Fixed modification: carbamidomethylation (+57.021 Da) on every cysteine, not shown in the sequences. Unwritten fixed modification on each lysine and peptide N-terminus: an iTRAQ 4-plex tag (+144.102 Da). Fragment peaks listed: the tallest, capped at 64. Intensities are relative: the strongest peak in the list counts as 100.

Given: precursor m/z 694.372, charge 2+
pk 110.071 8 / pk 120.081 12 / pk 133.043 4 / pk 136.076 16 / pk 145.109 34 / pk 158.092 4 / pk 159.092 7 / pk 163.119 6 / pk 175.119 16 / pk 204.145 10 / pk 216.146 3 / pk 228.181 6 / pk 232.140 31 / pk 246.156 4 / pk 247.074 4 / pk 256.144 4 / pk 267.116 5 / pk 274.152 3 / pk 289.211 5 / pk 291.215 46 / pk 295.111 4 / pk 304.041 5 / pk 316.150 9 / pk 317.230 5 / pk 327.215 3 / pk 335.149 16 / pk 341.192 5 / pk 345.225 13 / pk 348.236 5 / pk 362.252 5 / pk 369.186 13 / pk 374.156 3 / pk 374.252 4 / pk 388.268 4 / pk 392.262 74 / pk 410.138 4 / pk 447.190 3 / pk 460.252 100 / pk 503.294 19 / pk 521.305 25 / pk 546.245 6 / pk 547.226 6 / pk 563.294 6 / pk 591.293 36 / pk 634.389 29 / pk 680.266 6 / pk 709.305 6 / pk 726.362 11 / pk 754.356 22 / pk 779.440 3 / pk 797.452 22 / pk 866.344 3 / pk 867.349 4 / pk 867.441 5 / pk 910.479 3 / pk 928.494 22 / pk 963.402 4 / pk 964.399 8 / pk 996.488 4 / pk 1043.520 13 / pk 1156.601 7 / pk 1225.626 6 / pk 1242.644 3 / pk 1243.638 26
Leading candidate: SLDMYLETK
Assignment confidence: 0.99
Theoretical neutral mass: 1386.7308 Da; Intensity explained: 72%; Cleavages seen: 8 of 8; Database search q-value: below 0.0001; From protein: Dynein axonemal heavy chain 2 (Dnah2, P0C6F1); Position in protein: 1554-1562; Protein's organism: Mus musculus
Matched peaks: 291.215: y1+; 392.262: y2+; 521.305: y3+; 634.389: y4+; 797.452: y5+; 928.494: y6+; 1043.520: y7+; 1156.601: y8+; 232.140: b1+; 345.225: b2+; 460.252: b3+; 591.293: b4+; 754.356: b5+; 867.441: b6+; 996.488: b7+; 374.252: y2-H2O+; 503.294: y3-H2O+; 779.440: y5-H2O+; 910.479: y6-H2O+; 327.215: b2-H2O+; 204.145: a1+; 317.230: a2+; 563.294: a4+; 726.362: a5+; 247.074: int. DM; 267.116: int. MY-CO; 295.111: int. MY; 410.138: int. DMY; 136.076: immonium Y; 145.109: intact tag

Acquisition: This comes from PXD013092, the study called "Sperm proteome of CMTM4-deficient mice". The sample comes from Mus musculus. Experimental condition: material: sperm; itraq mix: Cmtm4 knockout and wild type. For digestion, trypsin was used. Instrument of acquisition: Q Exactive.